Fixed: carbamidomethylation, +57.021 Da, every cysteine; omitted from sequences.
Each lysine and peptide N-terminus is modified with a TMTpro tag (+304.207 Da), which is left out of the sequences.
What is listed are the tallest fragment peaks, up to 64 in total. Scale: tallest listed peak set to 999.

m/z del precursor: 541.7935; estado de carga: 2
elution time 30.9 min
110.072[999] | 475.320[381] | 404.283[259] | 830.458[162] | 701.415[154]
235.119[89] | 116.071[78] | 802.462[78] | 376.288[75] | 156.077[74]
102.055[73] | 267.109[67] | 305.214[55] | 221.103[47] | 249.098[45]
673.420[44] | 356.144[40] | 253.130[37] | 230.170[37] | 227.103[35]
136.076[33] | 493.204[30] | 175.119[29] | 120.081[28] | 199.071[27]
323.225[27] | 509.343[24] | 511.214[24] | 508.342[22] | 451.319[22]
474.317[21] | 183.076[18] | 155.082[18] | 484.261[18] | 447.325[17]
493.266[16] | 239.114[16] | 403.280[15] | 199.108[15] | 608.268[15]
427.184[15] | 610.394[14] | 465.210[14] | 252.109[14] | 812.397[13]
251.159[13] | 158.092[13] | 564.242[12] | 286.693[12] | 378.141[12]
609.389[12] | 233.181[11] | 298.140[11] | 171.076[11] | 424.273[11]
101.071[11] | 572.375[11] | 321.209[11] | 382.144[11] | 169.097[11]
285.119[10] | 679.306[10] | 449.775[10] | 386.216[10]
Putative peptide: VAPEEHP (confident)
Mods: only the fixed ones
Intensity explained: 81%
Neutral mass: 1081.572 Da
Termini: one end was not made by the enzyme
Peak labels: y1 +P (116.071); y2 +H (253.130); y4 +EE (511.214); y5 +P (608.268); y6 +A (679.306); b1 +V (404.283); b2 +A (475.320); b3 +P (572.375); b4 +E (701.415); b5 +E (830.458); b6 2+ +H (484.261); y2-H2O (235.119); y4-H2O (493.204); a1 (376.288); a2 (447.325); a4 (673.420); a5 (802.462); internal AP (169.097); internal PE-CO (199.108); internal PE (227.103); internal EH-CO (239.114); internal EH-H2O (249.098); internal EH (267.109); internal APE (298.140); internal PEE (356.144); internal APEE (427.184); imm(E) (102.055); imm(H) (110.072); tag ion (305.214)

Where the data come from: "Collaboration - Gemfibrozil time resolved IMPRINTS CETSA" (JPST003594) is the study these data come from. Sample species: Homo sapiens. Sample details: strain: PC3; fraction: 18. The protein sample was treated with trypsin for digestion. Recorded with HCD fragmentation (instrument: Q Exactive).